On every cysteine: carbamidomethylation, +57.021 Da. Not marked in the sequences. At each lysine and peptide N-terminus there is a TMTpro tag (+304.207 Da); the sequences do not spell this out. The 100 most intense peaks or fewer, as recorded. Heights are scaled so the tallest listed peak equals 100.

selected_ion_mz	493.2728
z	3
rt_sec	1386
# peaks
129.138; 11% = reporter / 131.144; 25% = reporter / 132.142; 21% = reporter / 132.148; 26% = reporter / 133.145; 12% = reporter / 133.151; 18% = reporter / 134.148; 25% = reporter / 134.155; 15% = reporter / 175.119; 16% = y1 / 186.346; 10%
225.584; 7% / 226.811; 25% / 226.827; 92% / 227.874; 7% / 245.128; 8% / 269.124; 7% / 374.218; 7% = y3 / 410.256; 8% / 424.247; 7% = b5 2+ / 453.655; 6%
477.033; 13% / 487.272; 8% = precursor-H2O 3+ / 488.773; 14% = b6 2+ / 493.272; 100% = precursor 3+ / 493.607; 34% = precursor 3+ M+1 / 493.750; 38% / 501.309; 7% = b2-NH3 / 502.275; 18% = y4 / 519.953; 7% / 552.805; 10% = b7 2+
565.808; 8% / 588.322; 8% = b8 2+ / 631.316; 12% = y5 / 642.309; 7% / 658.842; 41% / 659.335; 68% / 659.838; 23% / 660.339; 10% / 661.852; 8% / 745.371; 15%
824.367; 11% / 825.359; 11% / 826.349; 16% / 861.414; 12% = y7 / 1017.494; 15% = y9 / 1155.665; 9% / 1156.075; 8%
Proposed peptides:
1. RGVTQ(+0.98)EQAQR, 98%
Precursor mass error: -0.3 ppm

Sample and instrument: The digesting enzyme was trypsin. Spectra from Orbitrap Fusion Lumos.